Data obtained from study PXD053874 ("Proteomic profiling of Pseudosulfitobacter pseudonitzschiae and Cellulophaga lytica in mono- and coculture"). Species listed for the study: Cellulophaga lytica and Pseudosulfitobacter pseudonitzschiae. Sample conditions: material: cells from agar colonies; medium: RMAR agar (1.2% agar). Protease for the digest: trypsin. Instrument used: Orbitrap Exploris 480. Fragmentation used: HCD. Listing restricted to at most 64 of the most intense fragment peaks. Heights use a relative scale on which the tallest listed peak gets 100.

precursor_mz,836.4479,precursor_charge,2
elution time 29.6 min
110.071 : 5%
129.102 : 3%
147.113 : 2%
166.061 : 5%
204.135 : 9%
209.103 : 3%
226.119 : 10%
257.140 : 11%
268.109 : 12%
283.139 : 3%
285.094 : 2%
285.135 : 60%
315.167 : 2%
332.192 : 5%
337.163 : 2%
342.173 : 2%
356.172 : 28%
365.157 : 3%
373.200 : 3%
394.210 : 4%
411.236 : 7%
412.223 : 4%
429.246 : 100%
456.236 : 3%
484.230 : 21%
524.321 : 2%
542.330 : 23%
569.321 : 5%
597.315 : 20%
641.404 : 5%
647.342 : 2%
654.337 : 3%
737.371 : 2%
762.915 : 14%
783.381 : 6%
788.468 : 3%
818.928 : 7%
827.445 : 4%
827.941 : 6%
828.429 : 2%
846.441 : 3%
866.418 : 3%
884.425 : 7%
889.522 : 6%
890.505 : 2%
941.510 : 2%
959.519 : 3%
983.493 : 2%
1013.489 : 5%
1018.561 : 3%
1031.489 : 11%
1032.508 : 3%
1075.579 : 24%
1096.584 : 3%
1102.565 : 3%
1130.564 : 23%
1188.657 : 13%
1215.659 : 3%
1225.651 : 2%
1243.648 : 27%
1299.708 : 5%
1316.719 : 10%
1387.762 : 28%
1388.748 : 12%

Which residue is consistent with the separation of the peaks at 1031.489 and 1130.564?
With a residue mass of 99.068, valine (V) matches the gap of 99.075.

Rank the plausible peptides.
FHAQLGETFVLPQGK
Confidence: 99%

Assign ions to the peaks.
imm. H 110.071 | y1-18 129.102 | y1 147.113 | y2 204.135 | int HA 209.103 | int PQ 226.119 | a2 257.140 | int PQG 283.139 | b2 285.135 | y3-17 315.167 | y3 332.192 | int HAQ 337.163 | b3 356.172 | y4-18 411.236 | y4-17 412.223 | y4 429.246 | a4 456.236 | b4 484.230 | y5 542.330 | a5 569.321 | b5 597.315 | y6 641.404 | b6 654.337 | y14(2+) 762.915 | b7 783.381 | y7 788.468 | parent-18(2+) 827.445 | parent-17(2+) 827.941 | b8-18 866.418 | b8 884.425 | y8 889.522 | b9-18 1013.489 | y9 1018.561 | b9 1031.489 | y10 1075.579 | a10 1102.565 | b10 1130.564 | y11 1188.657 | a11 1215.659 | b11 1243.648 | y12-17 1299.708 | y12 1316.719 | y13 1387.762

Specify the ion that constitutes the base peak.
Peak at m/z 429.246, assigned y4: the last 4 residues (PQGK), charge 1+.

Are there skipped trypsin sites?
Zero missed sites.

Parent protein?
Tryptophan--tRNA ligase (Celly_1422, F0RHY5, Cellulophaga lytica), residues 163 to 177.

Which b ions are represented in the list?
b2, b3, b4, b5, b6, b7, b8, b9, b10 and b11.